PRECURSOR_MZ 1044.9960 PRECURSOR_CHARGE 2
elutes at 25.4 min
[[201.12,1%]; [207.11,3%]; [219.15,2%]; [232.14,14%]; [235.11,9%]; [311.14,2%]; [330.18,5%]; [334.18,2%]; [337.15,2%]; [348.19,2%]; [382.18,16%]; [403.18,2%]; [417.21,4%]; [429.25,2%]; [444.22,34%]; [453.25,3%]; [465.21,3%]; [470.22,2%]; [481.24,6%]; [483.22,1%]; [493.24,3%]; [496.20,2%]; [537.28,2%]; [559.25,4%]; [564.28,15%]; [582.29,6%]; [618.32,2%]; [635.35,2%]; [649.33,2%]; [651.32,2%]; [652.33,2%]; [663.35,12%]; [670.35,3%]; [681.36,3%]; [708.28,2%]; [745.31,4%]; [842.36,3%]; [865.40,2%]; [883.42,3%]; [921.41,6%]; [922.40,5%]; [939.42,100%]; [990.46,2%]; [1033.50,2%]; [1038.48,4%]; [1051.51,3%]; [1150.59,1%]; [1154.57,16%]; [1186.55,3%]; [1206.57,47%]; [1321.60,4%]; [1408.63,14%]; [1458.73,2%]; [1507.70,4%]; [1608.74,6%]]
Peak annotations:
232.14  y2 +GR
444.22  y4 +PD
559.25  y5 +D
745.31  y7 +GE
842.36  y8 +P
939.42  y9 +P
1038.48  y10 +V
1206.57  y12 +PA
1321.60  y13 +D
1408.63  y14 +S
1507.70  y15 +V
1608.74  y16 +T
235.11  b2 +AY
382.18  b3 +F
481.24  b4 +V
582.29  b5 +T
681.36  b6 +V
883.42  b8 +SD
1051.51  b10 +PA
921.41  y9-18
922.40  y9-17
564.28  b5-18
663.35  b6-18
865.40  b8-18
1033.50  b10-18
207.11  a2
453.25  a4
201.12  int(VT)
311.14  int(YF)
330.18  int(FVT-18)
348.19  int(FVT)
403.18  int(TVSD)
496.20  int(PPGED)
Possible identities:
#1 AYFVTVSDPAVPPGEDPDGR 99%
Mods: none
Molecular formula: C93H137N23O32
Theoretical neutral mass: 2087.9800 Da
Error: -1.2 ppm
Bond coverage: 14 of 19
From protein: Valine--tRNA ligase (VARS1, P26640)
Observed mass: 2087.977 Da

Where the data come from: Sample origin: Homo sapiens. Experimental condition: run type: fraction series; strain: Hep3B; material: cells; health: hepatocellular carcinoma; method: Q Exactive, data-dependent LC-MS/MS; fraction: fraction 24. The spectra were recorded with HCD fragmentation.